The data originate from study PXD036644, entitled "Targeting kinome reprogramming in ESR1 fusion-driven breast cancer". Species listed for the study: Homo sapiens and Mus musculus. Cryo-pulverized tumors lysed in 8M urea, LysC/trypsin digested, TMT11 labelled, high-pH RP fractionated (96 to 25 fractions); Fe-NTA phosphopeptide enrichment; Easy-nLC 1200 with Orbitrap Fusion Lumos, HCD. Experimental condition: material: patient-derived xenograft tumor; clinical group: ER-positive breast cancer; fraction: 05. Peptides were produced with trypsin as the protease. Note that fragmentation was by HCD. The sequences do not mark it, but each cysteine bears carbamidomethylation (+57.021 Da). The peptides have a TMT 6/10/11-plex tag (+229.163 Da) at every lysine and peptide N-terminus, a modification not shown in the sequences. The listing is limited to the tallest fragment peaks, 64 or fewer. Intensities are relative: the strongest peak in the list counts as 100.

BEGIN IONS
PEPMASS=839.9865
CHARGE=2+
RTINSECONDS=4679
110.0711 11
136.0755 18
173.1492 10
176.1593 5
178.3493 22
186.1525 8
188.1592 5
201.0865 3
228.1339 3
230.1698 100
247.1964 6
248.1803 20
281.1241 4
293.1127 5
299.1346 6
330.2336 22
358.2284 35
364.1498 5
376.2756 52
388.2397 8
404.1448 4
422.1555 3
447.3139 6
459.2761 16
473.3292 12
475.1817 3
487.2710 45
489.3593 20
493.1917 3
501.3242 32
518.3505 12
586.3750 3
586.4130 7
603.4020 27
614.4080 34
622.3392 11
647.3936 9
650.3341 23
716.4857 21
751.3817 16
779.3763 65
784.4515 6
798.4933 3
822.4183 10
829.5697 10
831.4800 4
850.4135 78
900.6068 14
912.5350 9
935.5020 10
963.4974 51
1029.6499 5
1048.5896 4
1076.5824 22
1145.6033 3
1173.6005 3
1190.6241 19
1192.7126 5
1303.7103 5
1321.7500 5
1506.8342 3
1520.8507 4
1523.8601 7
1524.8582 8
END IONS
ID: QEYEALLNIK, probability 99%
PTMs: only the fixed ones; Monoisotopic mass: 1677.9707 Da; Precursor mass error: -7.3 ppm; Matched intensity: 74%; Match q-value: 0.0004; Precursor neutral mass: 1677.958 Da
Identified fragments: 136.08 -> Y immonium | 201.09 -> internal-EA | 228.13 -> internal-LN | 230.17 -> tag ion | 293.11 -> internal-EY | 330.23 -> a1 | 358.23 -> b1 | 364.15 -> internal-YEA | 376.28 -> y1 | 404.14 -> internal-EYE-H2O | 422.16 -> internal-EYE | 459.28 -> a2 | 487.27 -> b2 | 489.36 -> y2 | 493.19 -> internal-EYEA | 586.38 -> y3-NH3 | 603.40 -> y3 | 622.34 -> a3 | 650.33 -> b3 | 716.49 -> y4 | 751.38 -> a4 | 779.38 -> b4 | 822.42 -> a5 | 829.57 -> y5 | 831.48 -> prec-NH3++ | 850.41 -> b5 | 900.61 -> y6 | 935.50 -> a6 | 963.50 -> b6 | 1029.65 -> y7 | 1048.59 -> a7 | 1076.58 -> b7 | 1173.60 -> b8-NH3 | 1190.62 -> b8 | 1192.71 -> y8 | 1303.71 -> b9 | 1321.75 -> y9